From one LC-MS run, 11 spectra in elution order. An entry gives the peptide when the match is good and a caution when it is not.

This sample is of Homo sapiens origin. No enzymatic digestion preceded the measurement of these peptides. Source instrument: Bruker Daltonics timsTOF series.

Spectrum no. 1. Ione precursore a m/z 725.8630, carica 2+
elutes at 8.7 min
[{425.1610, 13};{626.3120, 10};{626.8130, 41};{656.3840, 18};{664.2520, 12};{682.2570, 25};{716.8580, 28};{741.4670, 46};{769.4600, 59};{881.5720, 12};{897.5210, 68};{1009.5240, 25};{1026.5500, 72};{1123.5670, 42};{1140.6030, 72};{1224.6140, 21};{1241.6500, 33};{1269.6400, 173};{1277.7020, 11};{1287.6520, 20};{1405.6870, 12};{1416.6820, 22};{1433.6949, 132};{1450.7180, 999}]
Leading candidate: RVKGTNIQENEY, 0.99
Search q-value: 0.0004
Source protein: Protein pelota homolog (PELO, Q9BRX2)
Species: Homo sapiens
Neutral mass: 1449.711 Da
Labelled peaks: {"425.1610": "y3 +NEY", "682.2570": "y5 +QE", "656.3840": "b6", "769.4600": "b7 +I", "897.5210": "b8 +Q", "1026.5500": "b9 +E", "1140.6030": "b10 +N", "1269.6400": "b11 +E", "664.2520": "y5-H2O", "1009.5240": "b9-NH3", "1123.5670": "b10-NH3", "626.3120": "b11-H2O(2+)", "626.8130": "b11-NH3(2+)", "741.4670": "a7", "1241.6500": "a11", "716.8580": "prec-H2O(2+)", "1450.7180": "prec"}

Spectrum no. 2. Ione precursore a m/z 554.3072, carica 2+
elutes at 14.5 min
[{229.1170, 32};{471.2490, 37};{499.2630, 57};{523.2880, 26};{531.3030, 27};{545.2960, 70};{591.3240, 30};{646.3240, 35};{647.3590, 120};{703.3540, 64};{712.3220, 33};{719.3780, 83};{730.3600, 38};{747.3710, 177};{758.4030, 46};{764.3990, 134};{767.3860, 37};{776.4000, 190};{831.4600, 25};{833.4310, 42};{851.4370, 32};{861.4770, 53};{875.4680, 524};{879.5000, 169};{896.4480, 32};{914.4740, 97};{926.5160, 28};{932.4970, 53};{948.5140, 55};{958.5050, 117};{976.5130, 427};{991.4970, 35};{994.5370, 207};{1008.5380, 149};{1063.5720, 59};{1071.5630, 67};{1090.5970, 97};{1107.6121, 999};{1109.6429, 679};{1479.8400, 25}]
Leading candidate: VENRFTKTL, 0.99
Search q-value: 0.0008
Source protein: Probable ATP-dependent RNA helicase DDX60-like (DDX60L, Q5H9U9)
Species: Homo sapiens
Neutral mass: 1106.600 Da
Labelled peaks: {"879.5000": "y7", "1008.5380": "y8 +E", "229.1170": "b2 +VE", "499.2630": "b4 +NR", "646.3240": "b5 +F", "747.3710": "b6 +T", "875.4680": "b7 +K", "976.5130": "b8 +T", "861.4770": "y7-H2O", "958.5050": "b8-H2O", "719.3780": "a6", "948.5140": "a8", "545.2960": "prec-H2O(2+)", "1107.6121": "prec"}

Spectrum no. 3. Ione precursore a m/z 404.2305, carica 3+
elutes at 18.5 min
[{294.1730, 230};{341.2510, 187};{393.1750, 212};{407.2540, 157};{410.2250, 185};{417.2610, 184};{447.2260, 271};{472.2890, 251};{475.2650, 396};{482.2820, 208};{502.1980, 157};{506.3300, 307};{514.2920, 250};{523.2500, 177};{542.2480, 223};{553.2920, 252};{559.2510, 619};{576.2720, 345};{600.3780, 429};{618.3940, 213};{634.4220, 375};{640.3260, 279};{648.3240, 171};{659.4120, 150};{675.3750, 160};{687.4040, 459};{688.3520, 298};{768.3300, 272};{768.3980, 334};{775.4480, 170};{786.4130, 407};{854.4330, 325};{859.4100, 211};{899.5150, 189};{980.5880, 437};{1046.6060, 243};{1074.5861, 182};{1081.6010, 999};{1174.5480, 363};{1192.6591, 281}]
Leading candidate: ETSKMKVLKF, 0.99
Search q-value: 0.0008
Neutral mass: 1209.670 Da
Labelled peaks: {"294.1730": "y2 +KF", "407.2540": "y3 +L", "506.3300": "y4 +V", "634.4220": "y5 +K", "980.5880": "y8 +SKM", "1081.6010": "y9 +T", "482.2820": "y8-NH3(2+)", "559.2510": "b5-H2O", "688.3520": "b6-NH3", "786.4130": "b7-H2O", "899.5150": "b8-H2O", "514.2920": "b9-H2O(2+)", "341.2510": "int KVL", "472.2890": "int MKVL", "475.2650": "int SKMK"}

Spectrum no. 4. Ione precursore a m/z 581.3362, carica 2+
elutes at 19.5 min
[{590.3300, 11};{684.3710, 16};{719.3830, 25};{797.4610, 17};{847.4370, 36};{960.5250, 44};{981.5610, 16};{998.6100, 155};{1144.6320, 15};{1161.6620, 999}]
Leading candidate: AIIQERLRY, 0.60; or none of these, 0.40
Neutral mass: 1160.658 Da
Labelled peaks: {"590.3300": "y4-NH3", "719.3830": "y5-NH3", "847.4370": "y6-NH3", "960.5250": "y7-NH3", "1161.6620": "prec"}

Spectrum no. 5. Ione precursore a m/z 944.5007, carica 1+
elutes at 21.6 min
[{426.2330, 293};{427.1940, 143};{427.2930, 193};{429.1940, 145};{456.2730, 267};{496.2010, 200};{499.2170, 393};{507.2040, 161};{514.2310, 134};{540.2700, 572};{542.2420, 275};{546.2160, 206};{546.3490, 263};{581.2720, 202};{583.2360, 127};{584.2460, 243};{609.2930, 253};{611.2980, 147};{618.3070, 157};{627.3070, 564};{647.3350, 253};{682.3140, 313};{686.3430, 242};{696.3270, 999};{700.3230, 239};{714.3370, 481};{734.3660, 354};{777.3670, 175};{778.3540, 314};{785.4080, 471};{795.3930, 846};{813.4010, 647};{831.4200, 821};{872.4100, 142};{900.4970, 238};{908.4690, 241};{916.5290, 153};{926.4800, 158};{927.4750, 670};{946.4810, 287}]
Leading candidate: LPSQNSSVL, 0.99
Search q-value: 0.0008
Source protein: Zinc finger CCHC domain-containing protein 2 (ZCCHC2, Q9C0B9)
Species: Homo sapiens
Neutral mass: 943.493 Da
Labelled peaks: {"647.3350": "y6", "734.3660": "y7 +S", "831.4200": "y8 +P", "426.2330": "b4", "540.2700": "b5 +N", "627.3070": "b6 +S", "714.3370": "b7 +S", "813.4010": "b8 +V", "609.2930": "b6-H2O", "696.3270": "b7-H2O", "795.3930": "b8-H2O", "686.3430": "a7", "785.4080": "a8", "926.4800": "prec-H2O", "927.4750": "prec-NH3", "427.1940": "int PSQN", "514.2310": "int PSQNS"}

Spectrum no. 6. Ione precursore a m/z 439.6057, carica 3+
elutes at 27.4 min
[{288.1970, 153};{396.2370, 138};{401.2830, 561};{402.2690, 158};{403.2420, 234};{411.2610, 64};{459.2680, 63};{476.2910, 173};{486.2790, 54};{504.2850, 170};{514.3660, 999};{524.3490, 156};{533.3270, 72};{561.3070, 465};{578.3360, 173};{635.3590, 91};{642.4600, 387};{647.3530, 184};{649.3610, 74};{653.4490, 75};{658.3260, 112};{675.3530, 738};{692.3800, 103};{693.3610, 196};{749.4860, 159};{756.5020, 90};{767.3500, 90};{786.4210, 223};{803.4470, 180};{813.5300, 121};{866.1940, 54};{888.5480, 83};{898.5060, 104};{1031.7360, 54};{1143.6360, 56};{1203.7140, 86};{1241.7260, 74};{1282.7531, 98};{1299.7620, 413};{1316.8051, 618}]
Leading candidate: RFVTGNKILRI, 0.99
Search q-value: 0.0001
Source protein: Small ribosomal subunit protein uS15 (RPS13, P62277)
Species: Homo sapiens
Neutral mass: 1315.795 Da
Labelled peaks: {"288.1970": "y2 +RI", "401.2830": "y3 +L", "514.3660": "y4 +I", "642.4600": "y5 +K", "756.5020": "y6 +N", "813.5300": "y7 +G", "403.2420": "b3 +RFV", "504.2850": "b4 +T", "561.3070": "b5 +G", "675.3530": "b6 +N", "803.4470": "b7 +K", "486.2790": "b4-H2O", "658.3260": "b6-NH3", "786.4210": "b7-NH3", "898.5060": "b8-H2O", "476.2910": "a4", "647.3530": "a6", "1316.8051": "prec"}

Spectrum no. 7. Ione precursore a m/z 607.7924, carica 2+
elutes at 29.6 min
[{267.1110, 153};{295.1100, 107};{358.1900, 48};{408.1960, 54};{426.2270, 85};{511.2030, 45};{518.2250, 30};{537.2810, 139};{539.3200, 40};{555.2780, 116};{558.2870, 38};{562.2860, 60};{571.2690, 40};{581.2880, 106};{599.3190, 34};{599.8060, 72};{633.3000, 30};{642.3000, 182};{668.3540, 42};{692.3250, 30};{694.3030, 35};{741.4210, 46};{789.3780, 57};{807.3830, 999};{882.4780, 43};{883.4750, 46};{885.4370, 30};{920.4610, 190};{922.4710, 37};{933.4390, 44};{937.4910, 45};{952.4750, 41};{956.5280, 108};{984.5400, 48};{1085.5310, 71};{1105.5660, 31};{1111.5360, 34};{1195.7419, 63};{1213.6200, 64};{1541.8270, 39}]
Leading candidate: MYLPEAKESF, 0.90
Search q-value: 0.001
Source protein: Cleavage and polyadenylation specificity factor subunit 1 (CPSF1, Q10570)
Species: Homo sapiens
Neutral mass: 1213.570 Da
Labelled peaks: {"581.2880": "y5", "807.3830": "y7 +PE", "920.4610": "y8 +L", "295.1100": "b2 +MY", "408.1960": "b3 +L", "692.3250": "y6-H2O", "789.3780": "y7-H2O", "267.1110": "a2", "426.2270": "int PEAK", "555.2780": "int PEAKE", "642.3000": "int PEAKES"}

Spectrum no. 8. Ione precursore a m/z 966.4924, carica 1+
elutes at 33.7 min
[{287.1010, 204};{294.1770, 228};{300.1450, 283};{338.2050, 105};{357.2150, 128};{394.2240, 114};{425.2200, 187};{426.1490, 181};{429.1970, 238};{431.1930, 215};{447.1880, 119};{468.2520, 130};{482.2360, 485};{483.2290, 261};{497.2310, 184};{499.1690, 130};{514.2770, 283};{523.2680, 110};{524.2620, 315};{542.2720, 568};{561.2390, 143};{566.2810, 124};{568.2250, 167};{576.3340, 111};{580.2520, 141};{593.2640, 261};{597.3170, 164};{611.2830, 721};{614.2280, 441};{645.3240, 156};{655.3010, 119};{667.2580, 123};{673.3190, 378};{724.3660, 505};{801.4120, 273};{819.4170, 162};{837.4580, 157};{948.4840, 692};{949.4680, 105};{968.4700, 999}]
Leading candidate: EIIEGMKF, 0.99
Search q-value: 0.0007
Source protein: 60 kDa heat shock protein, mitochondrial (HSPD1, P10809)
Species: Homo sapiens
Neutral mass: 965.485 Da
Labelled peaks: {"294.1770": "y2 +KF", "425.2200": "y3 +M", "482.2360": "y4 +G", "611.2830": "y5 +E", "724.3660": "y6 +I", "837.4580": "y7 +I", "673.3190": "b6", "801.4120": "b7 +K", "655.3010": "b6-H2O", "645.3240": "a6", "948.4840": "prec-H2O", "949.4680": "prec-NH3", "431.1930": "int IEGM"}

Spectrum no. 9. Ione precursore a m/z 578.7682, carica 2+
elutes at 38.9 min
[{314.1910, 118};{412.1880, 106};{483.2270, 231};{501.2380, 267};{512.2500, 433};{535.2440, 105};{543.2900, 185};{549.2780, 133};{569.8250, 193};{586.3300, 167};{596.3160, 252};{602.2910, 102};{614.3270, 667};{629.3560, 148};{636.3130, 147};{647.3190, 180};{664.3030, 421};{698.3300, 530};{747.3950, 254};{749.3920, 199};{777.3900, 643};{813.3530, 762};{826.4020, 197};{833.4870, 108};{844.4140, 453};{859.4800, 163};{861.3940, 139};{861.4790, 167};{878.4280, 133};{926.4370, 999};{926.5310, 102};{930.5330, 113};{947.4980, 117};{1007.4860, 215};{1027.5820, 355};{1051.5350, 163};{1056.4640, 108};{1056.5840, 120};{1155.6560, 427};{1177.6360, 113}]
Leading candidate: TEIDWKAYM, 0.99
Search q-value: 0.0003
Source protein: Dol-P-Man:Man(5)GlcNAc(2)-PP-Dol alpha-1,3-mannosyltransferase (ALG3, Q92685)
Species: Homo sapiens
Neutral mass: 1155.522 Da
Labelled peaks: {"512.2500": "y4", "698.3300": "y5 +W", "813.3530": "y6 +D", "926.4370": "y7 +I", "844.4140": "b7", "826.4020": "b7-H2O", "501.2380": "int DWKA", "543.2900": "int IDWK", "549.2780": "int WKAY"}

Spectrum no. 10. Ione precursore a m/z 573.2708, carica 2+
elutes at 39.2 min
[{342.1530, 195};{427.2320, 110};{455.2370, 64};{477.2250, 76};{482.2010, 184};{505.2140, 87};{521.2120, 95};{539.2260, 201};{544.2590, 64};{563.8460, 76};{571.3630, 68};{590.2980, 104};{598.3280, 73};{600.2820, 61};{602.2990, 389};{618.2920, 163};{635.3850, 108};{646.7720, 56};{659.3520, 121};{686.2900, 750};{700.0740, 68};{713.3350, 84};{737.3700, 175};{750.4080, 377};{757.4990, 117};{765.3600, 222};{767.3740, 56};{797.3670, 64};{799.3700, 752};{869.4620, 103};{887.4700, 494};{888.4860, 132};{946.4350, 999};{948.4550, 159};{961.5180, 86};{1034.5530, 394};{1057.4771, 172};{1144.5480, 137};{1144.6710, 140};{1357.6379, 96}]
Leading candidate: AQFLFGHYY, 0.99
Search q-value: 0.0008
Source protein: Two pore channel protein 2 (TPCN2, Q8NHX9)
Species: Homo sapiens
Neutral mass: 1144.527 Da
Labelled peaks: {"482.2010": "y3 +HYY", "539.2260": "y4 +G", "686.2900": "y5 +F", "799.3700": "y6 +L", "946.4350": "y7 +F", "521.2120": "y4-H2O", "1057.4771": "y8-NH3", "590.2980": "b5-NH3", "342.1530": "int FGH", "455.2370": "int LFGH", "505.2140": "int FGHY"}

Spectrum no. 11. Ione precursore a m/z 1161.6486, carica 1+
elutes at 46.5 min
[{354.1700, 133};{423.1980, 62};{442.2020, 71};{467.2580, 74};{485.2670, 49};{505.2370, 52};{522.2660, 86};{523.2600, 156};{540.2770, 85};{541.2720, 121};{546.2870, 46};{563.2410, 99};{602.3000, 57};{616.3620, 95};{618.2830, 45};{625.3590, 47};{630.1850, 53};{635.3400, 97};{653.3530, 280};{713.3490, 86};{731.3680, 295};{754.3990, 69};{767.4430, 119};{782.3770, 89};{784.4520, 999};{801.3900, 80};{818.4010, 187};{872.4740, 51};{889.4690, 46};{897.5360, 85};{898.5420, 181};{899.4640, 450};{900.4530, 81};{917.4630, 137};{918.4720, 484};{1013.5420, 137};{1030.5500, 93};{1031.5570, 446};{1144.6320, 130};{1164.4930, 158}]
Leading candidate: TYLPAGQSVLL, 0.99
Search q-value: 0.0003
Source protein: Prohibitin 1 (PHB1, P35232)
Species: Homo sapiens
Neutral mass: 1160.641 Da
Labelled peaks: {"616.3620": "y6", "784.4520": "y8 +PA", "897.5360": "y9 +L", "546.2870": "b5", "731.3680": "b7 +GQ", "818.4010": "b8 +S", "917.4630": "b9 +V", "1030.5500": "b10 +L", "899.4640": "b9-H2O", "889.4690": "a9", "354.1700": "int PAGQ", "540.2770": "int PAGQSV", "900.4530": "b9-H2O iso1"}